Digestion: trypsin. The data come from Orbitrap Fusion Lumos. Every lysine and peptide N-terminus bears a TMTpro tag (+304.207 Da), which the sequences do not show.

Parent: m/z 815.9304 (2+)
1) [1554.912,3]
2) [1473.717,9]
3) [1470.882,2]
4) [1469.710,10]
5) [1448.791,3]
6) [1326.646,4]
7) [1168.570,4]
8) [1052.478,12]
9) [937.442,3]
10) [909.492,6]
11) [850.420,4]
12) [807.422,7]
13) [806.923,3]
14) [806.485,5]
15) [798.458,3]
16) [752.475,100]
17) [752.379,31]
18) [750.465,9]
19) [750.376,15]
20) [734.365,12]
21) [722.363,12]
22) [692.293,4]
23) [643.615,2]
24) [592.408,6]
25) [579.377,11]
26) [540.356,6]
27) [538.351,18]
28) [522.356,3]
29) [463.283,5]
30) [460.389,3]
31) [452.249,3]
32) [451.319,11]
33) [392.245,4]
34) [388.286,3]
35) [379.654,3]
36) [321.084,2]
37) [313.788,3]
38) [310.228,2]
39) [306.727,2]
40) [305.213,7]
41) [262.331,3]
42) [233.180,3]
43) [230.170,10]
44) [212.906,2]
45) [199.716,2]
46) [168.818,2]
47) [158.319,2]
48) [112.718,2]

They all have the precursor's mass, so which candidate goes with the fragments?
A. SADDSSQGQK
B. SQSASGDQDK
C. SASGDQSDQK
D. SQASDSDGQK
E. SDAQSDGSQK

Candidate C: SASGDQSDQK. b and y ions matched in the spectrum: 6 for A, 3 for B, 9 for C, 4 for D and 4 for E.

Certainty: 0.99
Interpreted peaks:
| m/z | ion |
|---|---|
| 1052.478 | b8 |
| 722.363 | b5 |
| 451.319 | y1 |
| 579.377 | y2 |
| 305.213 | whole tag |
| 807.422 | p-NH3(2+) |
| 909.492 | y5 |
| 463.283 | b2 |
| 392.245 | b1 |
| 1168.570 | y8 |
| 850.420 | b6 |
| 806.923 | p-H2O(2+) |